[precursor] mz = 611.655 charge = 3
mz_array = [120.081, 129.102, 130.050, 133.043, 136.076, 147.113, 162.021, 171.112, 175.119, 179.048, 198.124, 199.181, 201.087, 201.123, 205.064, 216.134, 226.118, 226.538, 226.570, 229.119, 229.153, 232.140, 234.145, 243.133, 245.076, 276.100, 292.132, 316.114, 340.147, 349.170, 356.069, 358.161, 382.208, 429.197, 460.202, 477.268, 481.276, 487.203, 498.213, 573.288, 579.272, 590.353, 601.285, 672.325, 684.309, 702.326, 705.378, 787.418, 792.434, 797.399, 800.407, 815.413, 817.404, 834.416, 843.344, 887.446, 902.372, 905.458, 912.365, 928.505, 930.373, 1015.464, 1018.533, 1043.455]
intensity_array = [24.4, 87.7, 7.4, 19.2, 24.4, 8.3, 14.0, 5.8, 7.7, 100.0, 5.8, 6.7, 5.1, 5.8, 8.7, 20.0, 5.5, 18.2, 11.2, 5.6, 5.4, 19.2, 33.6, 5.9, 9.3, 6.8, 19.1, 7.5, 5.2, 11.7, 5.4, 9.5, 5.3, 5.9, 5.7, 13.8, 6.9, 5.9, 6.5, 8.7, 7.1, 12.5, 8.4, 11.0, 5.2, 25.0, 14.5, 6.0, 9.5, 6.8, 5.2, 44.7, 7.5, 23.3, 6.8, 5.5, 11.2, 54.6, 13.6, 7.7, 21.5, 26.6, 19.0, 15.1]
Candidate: SKEDLELIAEDIKDSK
Estimated confidence: confident, 99%
PTMs: none | Formula: C78H133N19O31 | Intensity explained: 49% | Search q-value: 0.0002 | Measured neutral mass: 1831.943 Da | Stretches of unproven order: S1-K2, E3-D4
Identified fragments: [(129.102, "y1-H2O+"), (905.458, "y8+"), (815.413, "b7+"), (234.145, "y2+"), (702.326, "b6+"), (834.416, "y7+"), (216.134, "b2+"), (1018.533, "y9+"), (705.378, "y6+"), (477.268, "y4+"), (590.353, "y5+"), (349.170, "y3+"), (358.161, "internal-EDL"), (573.288, "b5+"), (147.113, "y1+"), (928.505, "b8+"), (316.114, "internal-AED"), (817.404, "y7-NH3+"), (797.399, "b7-H2O+"), (787.418, "a7+"), (429.197, "internal-IAED"), (487.203, "internal-EDLE"), (198.124, "b2-H2O+"), (460.202, "b4+"), (887.446, "y8-H2O+"), (684.309, "b6-H2O+"), (800.407, "b14++"), (340.147, "internal-EDL-H2O")]

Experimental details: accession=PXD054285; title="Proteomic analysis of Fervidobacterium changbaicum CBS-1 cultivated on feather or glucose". The biological source of the sample is Fervidobacterium changbaicum. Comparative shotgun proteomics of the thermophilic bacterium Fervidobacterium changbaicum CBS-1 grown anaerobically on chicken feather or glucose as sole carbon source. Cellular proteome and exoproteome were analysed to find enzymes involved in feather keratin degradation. Digest: trypsin. Run on Orbitrap Exploris 480.